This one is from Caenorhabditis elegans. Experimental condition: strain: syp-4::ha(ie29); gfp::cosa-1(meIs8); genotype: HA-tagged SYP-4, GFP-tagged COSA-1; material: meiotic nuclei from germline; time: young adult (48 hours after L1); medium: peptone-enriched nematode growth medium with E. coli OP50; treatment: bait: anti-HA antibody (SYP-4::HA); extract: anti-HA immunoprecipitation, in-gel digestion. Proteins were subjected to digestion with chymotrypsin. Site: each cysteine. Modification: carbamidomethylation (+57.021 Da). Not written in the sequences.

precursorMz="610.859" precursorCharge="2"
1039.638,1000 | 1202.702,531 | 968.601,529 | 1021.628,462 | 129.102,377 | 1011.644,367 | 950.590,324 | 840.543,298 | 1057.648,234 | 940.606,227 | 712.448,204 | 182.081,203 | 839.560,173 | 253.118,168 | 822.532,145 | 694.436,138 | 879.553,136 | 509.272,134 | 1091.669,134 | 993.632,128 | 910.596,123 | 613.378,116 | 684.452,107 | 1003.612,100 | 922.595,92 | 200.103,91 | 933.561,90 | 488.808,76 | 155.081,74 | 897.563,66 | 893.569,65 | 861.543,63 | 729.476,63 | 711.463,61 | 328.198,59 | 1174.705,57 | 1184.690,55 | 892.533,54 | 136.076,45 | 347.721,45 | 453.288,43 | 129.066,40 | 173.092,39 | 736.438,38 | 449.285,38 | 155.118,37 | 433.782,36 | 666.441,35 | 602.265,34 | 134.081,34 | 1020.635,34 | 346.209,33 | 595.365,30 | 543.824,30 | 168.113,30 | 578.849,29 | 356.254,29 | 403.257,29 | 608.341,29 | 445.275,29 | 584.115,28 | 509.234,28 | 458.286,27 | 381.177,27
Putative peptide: EAKRKVKGAAY
How sure: 99%
Formula: C54H93N17O15
Calculated monoisotopic mass: 1219.7037 Da
Intensity explained: 66%
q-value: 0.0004
Observed mass: 1219.703 Da
Order taken from the database: none
Marked peaks: internal GA at 129.066 | Y immonium at 136.076 | a2 at 173.092 | y1 at 182.081 | internal GAA at 200.103 | y2 at 253.118 | internal KGAA at 328.198 | b6-H2O^2 at 347.721 | y4 at 381.177 | b8^2 at 449.285 | y5 at 509.272 | b5-H2O at 595.365 | y6 at 608.341 | b5 at 613.378 | a6 at 684.452 | b6-H2O at 694.436 | b6 at 712.448 | y7 at 736.438 | b7-H2O at 822.532 | b7 at 840.543 | b8-H2O at 879.553 | y8 at 892.533 | b8 at 897.563 | a9 at 940.606 | b9-H2O at 950.590 | b9 at 968.601 | y9-NH3 at 1003.612 | a10 at 1011.644 | y9 at 1020.635 | b10-H2O at 1021.628 | b10 at 1039.638 | y10 at 1091.669